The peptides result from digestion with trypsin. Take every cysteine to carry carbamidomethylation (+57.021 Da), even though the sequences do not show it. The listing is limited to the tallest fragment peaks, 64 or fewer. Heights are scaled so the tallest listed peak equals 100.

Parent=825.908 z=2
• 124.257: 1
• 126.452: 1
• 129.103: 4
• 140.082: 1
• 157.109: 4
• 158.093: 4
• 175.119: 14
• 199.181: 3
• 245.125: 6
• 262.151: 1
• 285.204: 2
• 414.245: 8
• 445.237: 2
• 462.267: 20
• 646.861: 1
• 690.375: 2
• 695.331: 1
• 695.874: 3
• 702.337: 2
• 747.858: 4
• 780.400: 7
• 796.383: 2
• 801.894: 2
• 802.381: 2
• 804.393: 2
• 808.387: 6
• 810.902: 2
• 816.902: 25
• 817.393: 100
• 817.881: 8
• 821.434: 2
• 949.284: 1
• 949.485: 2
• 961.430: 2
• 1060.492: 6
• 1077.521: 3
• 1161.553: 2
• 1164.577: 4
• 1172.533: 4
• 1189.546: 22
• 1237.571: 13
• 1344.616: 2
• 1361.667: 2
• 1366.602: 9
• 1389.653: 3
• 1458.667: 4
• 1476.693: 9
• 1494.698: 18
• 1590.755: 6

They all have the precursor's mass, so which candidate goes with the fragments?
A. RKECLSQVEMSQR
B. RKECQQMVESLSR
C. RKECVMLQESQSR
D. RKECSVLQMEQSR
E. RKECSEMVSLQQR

Choose B, RKECQQMVESLSR. Matched b and y ions stand at 9 for A, 20 for B, 13 for C, 12 for D and 9 for E.

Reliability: very strong
Explained peaks: y1-H2O at 157.109; y1-NH3 at 158.093; y1 at 175.119; y2-NH3 at 245.125; y2 at 262.151; b2 at 285.204; b3 at 414.245; y4-NH3 at 445.237; y4 at 462.267; y6 at 690.375; b11++ at 695.331; b5 at 702.337; y12++ at 747.858; y7-NH3 at 804.393; precursor-H2O++ at 816.902; precursor-NH3++ at 817.393; y7 at 821.434; y8 at 949.485; b7 at 961.430; b8 at 1060.492; y9 at 1077.521; a9 at 1161.553; b9-NH3 at 1172.533; b9 at 1189.546; y10 at 1237.571; a11 at 1361.667; y11 at 1366.602; b11 at 1389.653; b12-H2O at 1458.667; b12 at 1476.693; y12 at 1494.698